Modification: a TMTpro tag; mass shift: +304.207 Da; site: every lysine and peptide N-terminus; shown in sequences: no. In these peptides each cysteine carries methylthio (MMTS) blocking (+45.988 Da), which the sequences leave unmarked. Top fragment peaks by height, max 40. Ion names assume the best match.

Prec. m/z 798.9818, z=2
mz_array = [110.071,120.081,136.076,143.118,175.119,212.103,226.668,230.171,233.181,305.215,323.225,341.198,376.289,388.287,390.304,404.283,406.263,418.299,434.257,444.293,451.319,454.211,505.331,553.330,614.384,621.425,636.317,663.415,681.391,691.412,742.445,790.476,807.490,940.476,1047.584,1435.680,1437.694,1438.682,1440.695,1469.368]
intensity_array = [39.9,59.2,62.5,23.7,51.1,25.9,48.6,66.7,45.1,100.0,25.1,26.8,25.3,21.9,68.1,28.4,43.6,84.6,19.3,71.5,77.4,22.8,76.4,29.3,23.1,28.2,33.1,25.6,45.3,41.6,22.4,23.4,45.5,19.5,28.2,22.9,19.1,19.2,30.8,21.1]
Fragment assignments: y1 = 451.319; y3 = 621.425; y5 = 807.490; b1 = 418.299; b2 = 505.331; b3 = 691.412; b4 = 790.476; b7 = 1047.584; a1 = 390.304; a3 = 663.415; whole tag = 305.215
Possible identities:
* ISWVGEAVK - firm
Chemical formula: C62[13C]14H123N13[15N]4O19 | Mass error: -2.6 ppm | Intensity explained: 38% | Bond coverage: 7 of 8 | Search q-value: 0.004 | From protein: DNA (cytosine-5)-methyltransferase 1 (DNMT1, P26358) | Location: 731-739 | Protein's organism: Homo sapiens | Neutral mass: 1595.949 Da | Order taken from the database: G5-E6

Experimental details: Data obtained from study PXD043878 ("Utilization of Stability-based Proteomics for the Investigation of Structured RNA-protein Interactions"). The sample originates from Homo sapiens. The sample: strain: LNCaP; material: nuclear lysate. The protein sample was treated with trypsin for digestion. Instrument used: Orbitrap Exploris 480. Fragmentation used: HCD.